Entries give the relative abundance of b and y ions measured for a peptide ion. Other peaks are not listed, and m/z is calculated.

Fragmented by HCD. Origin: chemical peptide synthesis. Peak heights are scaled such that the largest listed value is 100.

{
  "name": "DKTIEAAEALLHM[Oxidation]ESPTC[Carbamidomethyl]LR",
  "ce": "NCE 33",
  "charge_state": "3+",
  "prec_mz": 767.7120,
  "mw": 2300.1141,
  "Mz": [173.092, 175.119, 244.129, 288.203, 345.177, 448.234, 458.261, 505.226, 549.281, 573.755, 587.304, 630.297, 646.334, 646.846, 658.341, 686.839, 722.358, 729.378, 733.366, 786.879, 822.398, 828.401, 857.916, 858.420, 862.409, 922.438, 929.457, 978.979, 1009.444, 1029.503, 1042.542, 1146.503, 1155.626, 1259.587, 1372.671],
  "relInt": [4, 34, 100, 7, 71, 5, 17, 3, 3, 48, 10, 16, 49, 4, 8, 8, 16, 10, 52, 8, 19, 2, 29, 30, 52, 40, 10, 25, 33, 26, 7, 30, 5, 14, 3],
  "assignment": ["b3++", "y1", "b2", "y2", "b3", "y3", "b4", "y8++", "y4", "y9++", "b5", "y10++", "y5", "b12++", "b6", "y11++", "y12++", "b7", "y6", "y13++", "y14++", "b15++", "y15++", "b8", "y7", "y16++", "b9", "y17++", "y8", "y18++", "b10", "y9", "b11", "y10", "y11"]
}

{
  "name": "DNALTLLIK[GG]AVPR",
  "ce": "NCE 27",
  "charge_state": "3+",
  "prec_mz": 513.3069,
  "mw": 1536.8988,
  "Mz": [175.119, 230.077, 272.172, 301.114, 342.711, 371.240, 399.253, 414.198, 442.277, 455.795, 512.337, 515.246, 562.861, 619.403, 628.330, 654.922, 684.415, 741.414, 797.499, 910.583, 1023.667, 1124.715],
  "relInt": [10, 89, 98, 48, 100, 40, 61, 6, 94, 39, 26, 6, 51, 26, 8, 23, 82, 11, 58, 37, 12, 5],
  "assignment": ["y1", "b2", "y2", "b3", "y5++", "y3", "y6++", "b4", "y4", "y7++", "y8++", "b5", "y9++", "y10++", "b6", "y11++", "y5", "b7", "y6", "y7", "y8", "y9"]
}

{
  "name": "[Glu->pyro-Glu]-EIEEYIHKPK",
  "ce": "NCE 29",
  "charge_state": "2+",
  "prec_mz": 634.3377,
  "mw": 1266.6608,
  "Mz": [147.113, 225.123, 244.166, 311.705, 354.166, 372.261, 393.237, 457.758, 483.209, 509.319, 522.280, 561.285, 622.404, 646.272, 759.356, 785.467, 896.415, 914.509, 1024.510, 1043.552, 1121.563],
  "relInt": [7, 18, 100, 2, 36, 56, 12, 26, 63, 60, 26, 3, 44, 35, 6, 36, 26, 16, 56, 8, 3],
  "assignment": ["y1", "b2", "y2", "y5++", "b3", "y3", "y6++", "y7++", "b4", "y4", "y8++", "b9++", "y5", "b5", "b6", "y6", "b7", "y7", "b8", "y8", "b9"]
}

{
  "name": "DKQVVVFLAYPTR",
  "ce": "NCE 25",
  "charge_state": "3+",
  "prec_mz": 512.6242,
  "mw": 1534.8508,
  "Mz": [175.119, 187.113, 244.129, 268.645, 276.167, 285.666, 304.164, 335.200, 360.706, 372.188, 373.219, 408.734, 434.240, 465.276, 471.256, 500.795, 536.283, 570.325, 607.320, 669.393, 720.404, 816.461, 867.472, 929.545, 966.541, 1000.583],
  "relInt": [3, 5, 2, 9, 1, 2, 1, 5, 5, 1, 59, 12, 4, 10, 8, 4, 67, 22, 100, 35, 26, 36, 13, 7, 2, 8],
  "assignment": ["y1", "y3++", "b2", "y4++", "y2", "b5++", "y5++", "b6++", "y6++", "b3", "y3", "b7++", "y7++", "b8++", "b4", "b9++", "y4", "b5", "y5", "b6", "y6", "b7", "y7", "b8", "y8", "b9"]
}

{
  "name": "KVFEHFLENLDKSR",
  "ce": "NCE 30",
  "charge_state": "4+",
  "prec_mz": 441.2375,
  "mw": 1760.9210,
  "Mz": [175.119, 195.627, 228.171, 253.140, 262.151, 309.682, 321.174, 366.704, 374.536, 390.246, 394.708, 420.223, 431.225, 451.250, 463.237, 487.767, 504.282, 505.273, 512.260, 515.771, 545.283, 561.301, 572.793, 618.357, 629.335, 629.831, 641.341, 694.352, 732.400, 767.886, 861.442, 974.527],
  "relInt": [19, 14, 3, 11, 41, 14, 16, 22, 5, 59, 5, 41, 27, 5, 11, 68, 11, 84, 86, 16, 100, 68, 27, 16, 3, 35, 16, 22, 16, 14, 14, 5],
  "assignment": ["y1", "y3++", "b2", "y4++", "y2", "y5++", "b5++", "y6++", "y9+++", "y3", "b6++", "y10+++", "y7++", "b7++", "y11+++", "y8++", "b4", "y4", "y12+++", "b8++", "y13+++", "y9++", "b9++", "y5", "b10++", "y10++", "b5", "y11++", "y6", "y12++", "y7", "y8"]
}

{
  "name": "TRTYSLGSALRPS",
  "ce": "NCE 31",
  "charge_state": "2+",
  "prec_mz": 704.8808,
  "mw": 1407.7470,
  "Mz": [106.050, 203.103, 258.156, 359.204, 472.288, 603.833, 630.357, 652.359, 654.357, 687.378, 722.383, 779.405, 800.462, 866.437, 887.495, 937.474, 1050.558, 1151.605],
  "relInt": [4, 43, 8, 8, 3, 100, 4, 17, 7, 25, 3, 4, 11, 3, 13, 10, 16, 19],
  "assignment": ["y1", "y2", "b2", "y3", "y4", "b11++", "y6", "b12++", "y12++", "y7", "b6", "b7", "y8", "b8", "y9", "b9", "y10", "y11"]
}

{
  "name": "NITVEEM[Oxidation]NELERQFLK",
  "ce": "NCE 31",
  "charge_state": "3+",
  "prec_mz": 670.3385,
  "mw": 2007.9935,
  "Mz": [147.113, 228.134, 260.197, 329.182, 407.265, 467.279, 535.324, 588.822, 662.340, 686.336, 691.425, 726.861, 791.383, 820.468, 840.917, 891.441, 933.552, 947.983, 1062.594, 1176.637, 1323.673, 1452.715, 1581.758],
  "relInt": [23, 38, 15, 9, 7, 1, 4, 3, 10, 2, 12, 18, 41, 7, 31, 100, 11, 2, 4, 6, 3, 2, 2],
  "assignment": ["y1", "b2", "y2", "b3", "y3", "y7++", "y4", "y9++", "y10++", "b6", "y5", "y11++", "y12++", "y6", "y13++", "y14++", "y7", "y15++", "y8", "y9", "y10", "y11", "y12"]
}

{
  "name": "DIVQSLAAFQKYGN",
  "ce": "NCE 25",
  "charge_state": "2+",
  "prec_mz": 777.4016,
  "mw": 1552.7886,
  "Mz": [133.061, 190.082, 229.118, 328.187, 353.146, 456.245, 481.241, 543.277, 601.332, 609.299, 613.812, 656.361, 663.346, 682.864, 711.375, 727.398, 756.367, 798.436, 827.405, 898.442, 945.504, 1011.526, 1073.563, 1098.558, 1201.658, 1226.616, 1325.685, 1364.721, 1421.742],
  "relInt": [26, 31, 62, 50, 31, 25, 59, 33, 9, 42, 25, 18, 25, 3, 7, 35, 76, 31, 81, 100, 16, 26, 7, 44, 3, 14, 3, 11, 5],
  "assignment": ["y1", "y2", "b2", "b3", "y3", "b4", "y4", "b5", "b11++", "y5", "y11++", "b6", "y12++", "b12++", "b13++", "b7", "y6", "b8", "y7", "y8", "b9", "y9", "b10", "y10", "b11", "y11", "y12", "b12", "b13"]
}

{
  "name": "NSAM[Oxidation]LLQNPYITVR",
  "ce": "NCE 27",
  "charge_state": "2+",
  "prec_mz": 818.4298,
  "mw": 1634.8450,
  "Mz": [175.119, 202.082, 273.119, 274.187, 375.235, 420.155, 488.319, 533.239, 552.314, 608.856, 646.323, 651.382, 682.374, 717.892, 748.435, 774.381, 862.478, 888.424, 990.537, 1103.621, 1148.541, 1216.705, 1261.625, 1363.740, 1434.777],
  "relInt": [16, 17, 25, 10, 62, 47, 13, 31, 2, 1, 21, 5, 8, 4, 91, 9, 77, 9, 100, 61, 2, 35, 3, 12, 2],
  "assignment": ["y1", "b2", "b3", "y2", "y3", "b4", "y4", "b5", "y9++", "y10++", "b6", "y5", "y11++", "y12++", "y6", "b7", "y7", "b8", "y8", "y9", "b10", "y10", "b11", "y11", "y12"]
}

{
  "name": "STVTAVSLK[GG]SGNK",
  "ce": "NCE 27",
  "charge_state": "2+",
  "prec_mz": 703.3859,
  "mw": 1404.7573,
  "Mz": [147.113, 189.087, 389.203, 405.209, 460.240, 559.812, 609.346, 646.341, 647.347, 760.431, 847.463, 946.532, 1017.569, 1118.616],
  "relInt": [22, 16, 27, 28, 18, 16, 21, 23, 27, 16, 100, 80, 58, 55],
  "assignment": ["y1", "b2", "b4", "y4", "b5", "y10++", "y11++", "b7", "y5", "y6", "y7", "y8", "y9", "y10"]
}

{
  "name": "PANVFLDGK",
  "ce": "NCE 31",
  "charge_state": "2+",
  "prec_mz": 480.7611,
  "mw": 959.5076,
  "Mz": [147.113, 169.097, 204.134, 283.140, 319.161, 382.208, 432.245, 529.277, 579.314, 642.361, 678.382, 757.388, 792.425, 863.462],
  "relInt": [11, 67, 76, 61, 38, 26, 32, 12, 67, 4, 29, 14, 100, 97],
  "assignment": ["y1", "b2", "y2", "b3", "y3", "b4", "y4", "b5", "y5", "b6", "y6", "b7", "y7", "y8"]
}

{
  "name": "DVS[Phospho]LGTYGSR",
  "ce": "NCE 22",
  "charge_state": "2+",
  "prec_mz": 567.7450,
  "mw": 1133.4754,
  "Mz": [175.119, 215.103, 262.151, 319.172, 382.101, 460.697, 482.236, 552.207, 583.283, 640.305, 753.389, 920.387],
  "relInt": [4, 34, 4, 13, 18, 3, 16, 3, 18, 100, 17, 59],
  "assignment": ["y1", "b2", "y2", "y3", "b3", "y8++", "y4", "b5", "y5", "y6", "y7", "y8"]
}

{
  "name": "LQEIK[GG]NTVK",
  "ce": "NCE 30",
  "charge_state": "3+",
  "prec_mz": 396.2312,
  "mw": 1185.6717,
  "Mz": [147.113, 242.150, 246.181, 347.229, 352.208, 371.193, 408.751, 461.272, 484.277, 703.410, 816.494],
  "relInt": [100, 72, 34, 29, 8, 49, 6, 80, 7, 38, 8],
  "assignment": ["y1", "b2", "y2", "y3", "y5++", "b3", "y6++", "y4", "b4", "y5", "y6"]
}

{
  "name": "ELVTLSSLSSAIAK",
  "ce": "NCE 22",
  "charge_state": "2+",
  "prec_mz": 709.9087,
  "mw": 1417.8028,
  "Mz": [147.113, 218.150, 243.134, 331.234, 342.202, 402.271, 443.250, 489.303, 539.311, 556.334, 576.335, 588.845, 643.366, 645.387, 689.419, 730.398, 776.451, 843.482, 863.483, 930.514, 976.567, 1077.615, 1176.683, 1201.667],
  "relInt": [4, 14, 41, 5, 24, 3, 13, 10, 12, 17, 25, 14, 8, 1, 16, 2, 33, 2, 100, 2, 28, 56, 17, 3],
  "assignment": ["y1", "y2", "b2", "y3", "b3", "y4", "b4", "y5", "y11++", "b5", "y6", "y12++", "b6", "y13++", "y7", "b7", "y8", "b8", "y9", "b9", "y10", "y11", "y12", "b12"]
}